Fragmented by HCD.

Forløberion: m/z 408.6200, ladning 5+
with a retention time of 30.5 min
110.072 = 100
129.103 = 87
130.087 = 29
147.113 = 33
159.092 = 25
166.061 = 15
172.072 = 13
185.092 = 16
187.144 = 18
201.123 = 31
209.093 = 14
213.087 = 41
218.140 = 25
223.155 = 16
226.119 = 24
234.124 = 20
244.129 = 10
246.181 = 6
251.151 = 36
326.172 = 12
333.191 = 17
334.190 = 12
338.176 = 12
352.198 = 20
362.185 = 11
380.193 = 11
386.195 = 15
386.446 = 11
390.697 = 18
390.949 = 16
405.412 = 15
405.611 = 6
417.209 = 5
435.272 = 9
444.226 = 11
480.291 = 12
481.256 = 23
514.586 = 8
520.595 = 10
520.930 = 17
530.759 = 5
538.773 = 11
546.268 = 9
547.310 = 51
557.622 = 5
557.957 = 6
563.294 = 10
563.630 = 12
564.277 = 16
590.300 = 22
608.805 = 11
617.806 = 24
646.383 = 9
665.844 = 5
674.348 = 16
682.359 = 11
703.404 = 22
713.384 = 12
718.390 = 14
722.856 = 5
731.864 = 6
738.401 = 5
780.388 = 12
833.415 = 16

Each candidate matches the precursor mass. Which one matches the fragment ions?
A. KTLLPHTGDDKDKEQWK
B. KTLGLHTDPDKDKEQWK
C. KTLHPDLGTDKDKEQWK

(C)
Matches (b and y ions) = 8 for A, 9 for B and 14 for C.

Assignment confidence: fairly confident
Fragment assignments: 147.11 y1, 333.19 y2, 590.30 y4, 718.39 y5, 833.42 y6, 417.21 y6^2, 481.26 y7^2, 538.77 y8^2, 617.81 y10^2, 674.35 y11^2, 731.86 y12^2, 780.39 y13^2, 520.60 y13^3, 480.29 b4, 129.10 y1-18, 130.09 y1-17, 444.23 y3-17, 608.81 y10-18^2, 665.84 y11-17^2, 722.86 y12-18^2, 338.18 b6-17^2, 326.17 PDL internal, 334.19 TLH-18 internal, 352.20 TLH internal, 110.07 immonium H, 159.09 immonium W, 520.93 y13^3 isotope